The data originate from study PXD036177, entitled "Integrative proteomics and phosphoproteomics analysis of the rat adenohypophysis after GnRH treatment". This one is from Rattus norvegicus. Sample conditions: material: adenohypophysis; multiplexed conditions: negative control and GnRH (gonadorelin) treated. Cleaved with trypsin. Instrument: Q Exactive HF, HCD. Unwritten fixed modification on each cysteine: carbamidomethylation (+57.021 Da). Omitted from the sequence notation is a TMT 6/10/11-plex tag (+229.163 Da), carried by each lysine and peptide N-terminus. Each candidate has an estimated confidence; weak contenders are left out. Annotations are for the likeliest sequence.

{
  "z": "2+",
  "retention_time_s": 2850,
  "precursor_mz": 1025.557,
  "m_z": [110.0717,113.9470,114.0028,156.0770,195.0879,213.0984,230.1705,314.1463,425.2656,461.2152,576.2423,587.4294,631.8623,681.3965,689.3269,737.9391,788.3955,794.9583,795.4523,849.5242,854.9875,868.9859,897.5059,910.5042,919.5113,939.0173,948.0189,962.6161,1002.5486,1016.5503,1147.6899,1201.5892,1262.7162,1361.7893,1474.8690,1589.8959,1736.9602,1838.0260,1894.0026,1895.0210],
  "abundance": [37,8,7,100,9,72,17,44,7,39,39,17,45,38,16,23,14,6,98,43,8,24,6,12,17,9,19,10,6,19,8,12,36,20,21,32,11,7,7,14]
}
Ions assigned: y1 at 156.0770; b10²⁺ at 795.4523; y2 at 213.0984; b7²⁺ at 631.8623; y3 at 314.1463; b3 at 849.5242; y5 at 576.2423; y4 at 461.2152; b8²⁺ at 681.3965; imm(H) at 110.0717; b7 at 1262.7162; b10 at 1589.8959; b11²⁺ at 868.9859; b9²⁺ at 737.9391; b9 at 1474.8690; b8 at 1361.7893; b13²⁺ at 948.0189; p-H2O²⁺ at 1016.5503; b12²⁺ at 919.5113; tag ion at 230.1705; b1 at 587.4294; y6 at 689.3269; y7 at 788.3955; b13 at 1895.0210; b12-H2O²⁺ at 910.5042; y11 at 1201.5892; b11 at 1736.9602; b4 at 962.6161; b13-H2O²⁺ at 939.0173; y2-H2O at 195.0879; b6 at 1147.6899; b12 at 1838.0260
Call: KFDLGQDVIDFTGH
Certainty: 99%
Modified residues: only the fixed ones | Formula: C88[13C]8H146N20[15N]2O27 | Calculated monoisotopic mass: 2049.0937 Da | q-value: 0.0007 | Measured neutral mass: 2049.099 Da | Specificity: one end was not made by the enzyme